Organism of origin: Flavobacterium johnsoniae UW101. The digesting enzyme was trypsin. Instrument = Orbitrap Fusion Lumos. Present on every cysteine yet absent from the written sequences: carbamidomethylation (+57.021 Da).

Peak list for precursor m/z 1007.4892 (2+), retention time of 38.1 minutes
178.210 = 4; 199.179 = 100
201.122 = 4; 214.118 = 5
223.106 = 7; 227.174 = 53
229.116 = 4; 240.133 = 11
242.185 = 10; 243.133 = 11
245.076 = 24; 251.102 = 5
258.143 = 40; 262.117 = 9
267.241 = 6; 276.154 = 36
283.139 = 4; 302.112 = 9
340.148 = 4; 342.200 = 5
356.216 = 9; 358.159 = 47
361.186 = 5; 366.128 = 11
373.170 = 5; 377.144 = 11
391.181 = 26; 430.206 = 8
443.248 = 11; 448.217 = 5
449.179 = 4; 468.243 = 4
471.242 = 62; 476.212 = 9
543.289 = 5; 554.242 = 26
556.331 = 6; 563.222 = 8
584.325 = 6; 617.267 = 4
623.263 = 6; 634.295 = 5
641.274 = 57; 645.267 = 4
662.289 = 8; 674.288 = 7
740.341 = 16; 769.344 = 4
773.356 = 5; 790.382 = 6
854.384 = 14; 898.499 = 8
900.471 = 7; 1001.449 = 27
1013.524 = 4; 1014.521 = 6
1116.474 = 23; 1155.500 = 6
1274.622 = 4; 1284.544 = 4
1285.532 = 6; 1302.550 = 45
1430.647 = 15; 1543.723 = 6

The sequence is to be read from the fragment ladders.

Precursor (2+) at m/z 1007.4892: neutral mass 2012.964 Da.

y fragments, read from the C-terminus, starting with one water and one proton (19.018):
y2 276.154: +257.136 = a gap, perhaps A + W, or E + K, or R + T
y3 391.181: +115.027 = D
y4 554.242: +163.061 = Y
y5 641.274: +87.032 = S
y6 740.341: +99.067 = V
y7 854.384: +114.043 = N
y8 1001.449: +147.065 = F
y9 1116.474: +115.025 = D
y10 1302.550: +186.076 = W
y11 1430.647: +128.097 = K
y12 1543.723: +113.076 = L/I
Intact peptide (MH+) less the final y ion: 470.25 = a gap (residues unknown)

Stepping through the b ions from the N-terminus, beginning from a proton (1.007):
b2 227.174: +226.167 = perhaps L/I + L/I
b3 356.216: +129.042 = E
b4 471.242: +115.026 = D
b5 584.325: +113.083 = L/I
b7 898.499: +314.174 = a gap, perhaps K + W
b8 1013.524: +115.025 = D

Partial sequence: [226.167 Da]EDLKWDFNVSYD[257.136 Da]. Mass does not tell L from I, so L stands for either.

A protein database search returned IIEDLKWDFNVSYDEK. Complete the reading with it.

II accounts for the 226.167 gap (calc. 226.168).
EK accounts for the 257.136 gap (calc. 257.138).
Peptide mass: 2012.973 Da (calculated).

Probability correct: 99%
Annotated peaks: [(276.154, "y2"), (391.181, "y3"), (554.242, "y4"), (641.274, "y5"), (740.341, "y6"), (854.384, "y7"), (1001.449, "y8"), (1116.474, "y9"), (1302.550, "y10"), (1430.647, "y11"), (1543.723, "y12"), (227.174, "b2"), (356.216, "b3"), (471.242, "b4"), (584.325, "b5"), (898.499, "b7"), (1013.524, "b8"), (258.143, "y2-H2O"), (373.170, "y3-H2O"), (623.263, "y5-H2O"), (1284.544, "y10-H2O"), (1285.532, "y10-NH3"), (199.179, "a2"), (443.248, "a4"), (556.331, "a5"), (201.122, "internal DL-CO"), (214.118, "internal NV"), (223.106, "internal SY-CO"), (229.116, "internal DL"), (242.185, "internal LK"), (243.133, "internal IE"), (245.076, "internal ED"), (251.102, "internal SY"), (262.117, "internal FN"), (302.112, "internal WD"), (340.148, "internal IED-H2O"), (358.159, "internal IED"), (361.186, "internal FNV"), (366.128, "internal SYD"), (377.144, "internal DFN"), (430.206, "internal KWD"), (448.217, "internal FNVS"), (449.179, "internal WDF"), (476.212, "internal DFNV"), (543.289, "internal DLKW"), (563.222, "internal WDFN"), (1014.521, "b8 isotope")]